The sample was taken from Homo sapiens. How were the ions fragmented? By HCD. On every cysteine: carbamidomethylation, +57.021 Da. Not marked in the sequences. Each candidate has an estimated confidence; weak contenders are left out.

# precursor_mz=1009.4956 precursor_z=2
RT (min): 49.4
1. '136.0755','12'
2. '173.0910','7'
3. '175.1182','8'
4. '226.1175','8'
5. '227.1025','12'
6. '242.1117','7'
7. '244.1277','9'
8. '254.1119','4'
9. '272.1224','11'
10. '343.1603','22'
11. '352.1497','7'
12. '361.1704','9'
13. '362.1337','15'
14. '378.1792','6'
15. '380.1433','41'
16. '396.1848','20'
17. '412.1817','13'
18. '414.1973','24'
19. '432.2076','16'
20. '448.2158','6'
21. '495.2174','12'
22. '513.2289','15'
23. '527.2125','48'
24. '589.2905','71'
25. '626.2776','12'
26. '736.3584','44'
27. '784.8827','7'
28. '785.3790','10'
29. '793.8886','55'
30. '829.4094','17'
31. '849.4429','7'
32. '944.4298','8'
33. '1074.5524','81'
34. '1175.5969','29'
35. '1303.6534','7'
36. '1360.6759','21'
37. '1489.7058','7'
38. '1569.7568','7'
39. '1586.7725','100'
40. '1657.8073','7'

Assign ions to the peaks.
175.1182 = y(1), 589.2905 = y(4), 736.3584 = y(5), 849.4429 = y(6), 1074.5524 = y(8), 1175.5969 = y(9), 1303.6534 = y(10), 1360.6759 = y(11), 1586.7725 = y(13), 793.8886 = y(13) 2+, 1657.8073 = y(14), 829.4094 = y(14) 2+, 361.1704 = b(4), 432.2076 = b(5), 944.4298 = b(10), 1569.7568 = y(13)-NH3, 784.8827 = y(13)-H2O 2+, 785.3790 = y(13)-NH3 2+, 272.1224 = b(3)-H2O, 343.1603 = b(4)-H2O, 414.1973 = b(5)-H2O, 173.0910 = int TA, 226.1175 = int PQ, 227.1025 = int PE, 244.1277 = int TAA, 412.1817 = int PEGQ, 513.2289 = int PEGQT

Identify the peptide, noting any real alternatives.
TSTAAPEGQTPQIFPWMR
Confidence: 0.99

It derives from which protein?
Homeobox protein Hox-B5 (HOXB5, P09067), residues 164 to 181.

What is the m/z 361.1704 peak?
The ion at m/z 361.1704 is b(4), corresponding to the first 4 residues (TSTA), charge 1+.

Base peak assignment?
m/z 1586.7725 is labelled y(13), which refers to the last 13 residues (PEGQTPQIFPWMR), charge 1+.